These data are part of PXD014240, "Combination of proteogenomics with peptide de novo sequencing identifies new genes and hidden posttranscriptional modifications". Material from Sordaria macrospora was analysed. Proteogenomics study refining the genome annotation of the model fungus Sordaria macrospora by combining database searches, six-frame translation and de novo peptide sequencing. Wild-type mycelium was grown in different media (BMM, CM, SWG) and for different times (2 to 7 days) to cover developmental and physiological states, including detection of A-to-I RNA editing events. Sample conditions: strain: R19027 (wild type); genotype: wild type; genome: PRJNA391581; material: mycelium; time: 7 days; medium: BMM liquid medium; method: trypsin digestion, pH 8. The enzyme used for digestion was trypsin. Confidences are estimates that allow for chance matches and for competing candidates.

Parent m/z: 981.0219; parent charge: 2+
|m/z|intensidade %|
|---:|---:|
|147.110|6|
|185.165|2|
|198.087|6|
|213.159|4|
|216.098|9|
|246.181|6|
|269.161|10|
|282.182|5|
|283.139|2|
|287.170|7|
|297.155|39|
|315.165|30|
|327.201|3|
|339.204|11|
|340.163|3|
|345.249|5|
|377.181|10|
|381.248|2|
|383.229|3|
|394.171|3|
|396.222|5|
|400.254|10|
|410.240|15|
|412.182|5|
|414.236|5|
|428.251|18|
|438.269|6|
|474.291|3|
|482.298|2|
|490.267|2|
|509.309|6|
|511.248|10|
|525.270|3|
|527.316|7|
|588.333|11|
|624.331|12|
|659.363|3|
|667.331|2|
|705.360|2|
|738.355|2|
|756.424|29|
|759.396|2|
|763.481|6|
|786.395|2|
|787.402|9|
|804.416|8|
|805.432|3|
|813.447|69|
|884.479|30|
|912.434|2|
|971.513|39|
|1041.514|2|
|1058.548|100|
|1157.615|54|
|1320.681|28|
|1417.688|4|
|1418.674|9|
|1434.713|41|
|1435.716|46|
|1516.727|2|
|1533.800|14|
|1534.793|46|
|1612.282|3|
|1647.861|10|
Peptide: GASVIVNYVSSAGPANEVVK [firm]
Modified residues: none
Chemical formula: C86H141N23O29
Theoretical neutral mass: 1960.0266 Da
Error: +1.4 ppm
Explained intensity: 83%
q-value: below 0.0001
Protein match: Putative tetrahydroxynaphthalene reductase (teh, A7DWM4)
Residues: 36-55
Measured neutral mass: 1960.029 Da
Order not shown by the fragments: G1-S3
What each peak is: 147.110 (y1), 246.181 (y2), 345.249 (y3), 474.291 (y4), 588.333 (y5), 659.363 (y6), 756.424 (y7), 813.447 (y8), 884.479 (y9), 971.513 (y10), 1058.548 (y11), 1157.615 (y12), 1320.681 (y13), 1434.713 (y14), 1533.800 (y15), 216.098 (b3), 315.165 (b4), 428.251 (b5), 527.316 (b6), 804.416 (b8), 1041.514 (y11-NH3), 1417.688 (y14-NH3), 198.087 (b3-H2O), 297.155 (b4-H2O), 410.240 (b5-H2O), 509.309 (b6-H2O), 624.331 (b7-NH3), 787.402 (b8-NH3), 287.170 (a4), 400.254 (a5), 185.165 (internal VI-CO), 213.159 (internal VI), 283.139 (internal PAN), 327.201 (internal IVN), 340.163 (internal GPAN), 377.181 (internal VNY), 412.182 (internal PANE), 490.267 (internal IVNY), 511.248 (internal PANEV), 1435.716 (y14 isotope)